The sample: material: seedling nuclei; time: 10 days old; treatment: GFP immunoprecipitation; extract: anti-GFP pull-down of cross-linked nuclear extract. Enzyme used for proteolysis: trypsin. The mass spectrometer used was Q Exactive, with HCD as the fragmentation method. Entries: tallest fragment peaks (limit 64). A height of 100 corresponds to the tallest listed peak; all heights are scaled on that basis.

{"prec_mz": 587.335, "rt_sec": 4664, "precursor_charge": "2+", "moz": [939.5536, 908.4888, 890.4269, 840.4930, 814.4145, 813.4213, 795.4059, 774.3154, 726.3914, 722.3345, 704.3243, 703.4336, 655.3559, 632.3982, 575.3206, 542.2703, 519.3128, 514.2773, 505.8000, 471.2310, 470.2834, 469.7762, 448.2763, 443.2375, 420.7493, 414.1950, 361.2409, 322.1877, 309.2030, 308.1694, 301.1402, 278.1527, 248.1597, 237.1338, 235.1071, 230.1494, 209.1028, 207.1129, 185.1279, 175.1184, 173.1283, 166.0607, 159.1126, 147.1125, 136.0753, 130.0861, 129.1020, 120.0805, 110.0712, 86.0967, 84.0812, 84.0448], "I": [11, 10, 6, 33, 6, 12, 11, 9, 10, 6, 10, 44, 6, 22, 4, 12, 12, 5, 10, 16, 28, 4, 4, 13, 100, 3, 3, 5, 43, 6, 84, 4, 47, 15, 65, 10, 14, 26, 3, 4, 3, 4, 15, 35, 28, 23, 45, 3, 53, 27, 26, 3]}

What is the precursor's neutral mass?
1172.655 Da [(m/z − 1.00728) × 2].

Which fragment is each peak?
147.1125: y1 +K, 248.1597: y2 +T, 361.2409: y3 +I, 448.2763: y4 +S, 519.3128: y5 +A, 632.3982: y6 +L, 703.4336: y7 +A, 840.4930: y8 +H, 420.7493: y8^2, 939.5536: y9 +V, 470.2834: y9^2, 505.8000: y10^2 +A, 235.1071: b2 +YA, 471.2310: b4 +VH, 542.2703: b5 +A, 655.3559: b6 +L, 726.3914: b7 +A, 813.4213: b8 +S, 514.2773: b10^2 +IT, 129.1020: y1-H2O, 130.0861: y1-NH3, 230.1494: y2-H2O, 795.4059: b8-H2O, 908.4888: b9-H2O, 207.1129: a2, 443.2375: a4, 185.1279: internal-AL, 209.1028: internal-HA, 237.1338: internal-VH, 308.1694: internal-AVH, 322.1877: internal-HAL, 84.0812: K-NH3 immonium, 86.0967: L/I immonium, 110.0712: H immonium, 136.0753: Y immonium

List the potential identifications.
YAVHALASITK
Reliability: 99%

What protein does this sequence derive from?
Sister chromatid cohesion protein PDS5 homolog A (PDS5A, B6EUB3), residues 708 to 718 (other genes whose proteins hold it: 4).

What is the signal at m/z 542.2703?
The ion b5 gives the peak at m/z 542.2703; it corresponds to the first 5 residues (YAVHA), charge 1+.

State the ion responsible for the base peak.
m/z 420.7493, ion y8^2, the last 8 residues (HALASITK), charge 2+.

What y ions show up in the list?
y1, y2, y3, y4, y5, y6, y7, y8, y9 and y10.